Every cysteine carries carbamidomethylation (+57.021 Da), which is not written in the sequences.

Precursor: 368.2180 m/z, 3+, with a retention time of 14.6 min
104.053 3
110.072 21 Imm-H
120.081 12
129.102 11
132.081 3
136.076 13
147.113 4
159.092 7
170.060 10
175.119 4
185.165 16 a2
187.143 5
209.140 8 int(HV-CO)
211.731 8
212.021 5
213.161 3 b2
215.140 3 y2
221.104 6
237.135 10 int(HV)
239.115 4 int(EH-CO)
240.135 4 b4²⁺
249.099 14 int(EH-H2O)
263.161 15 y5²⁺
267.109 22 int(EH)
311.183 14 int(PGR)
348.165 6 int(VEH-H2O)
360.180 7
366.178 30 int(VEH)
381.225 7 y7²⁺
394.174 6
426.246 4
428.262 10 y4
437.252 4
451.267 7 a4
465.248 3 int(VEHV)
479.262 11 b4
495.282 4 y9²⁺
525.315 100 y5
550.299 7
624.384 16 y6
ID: LVEHVPGRPV
Confidence: 99%
Could also be: -
Modifications: none
Elemental formula: C50H83N15O13
Calculated mass: 1101.6295 Da
Error: +2.4 ppm
Share of listed intensity explained: 73%
From protein: Laminin subunit alpha-1 (LAMA1, P25391)
Position in protein: 52-61
Organism: Homo sapiens
Cleavage: one end was not made by the enzyme
Order taken from the database: G7-R8, P9-V10

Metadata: Derived from Homo sapiens. Sample conditions: treatment: anti-DDX4 immunoprecipitation; extract: immunoprecipitate. Peptides were produced with trypsin as the protease. Instrument = LTQ Orbitrap Elite; fragmentation = HCD.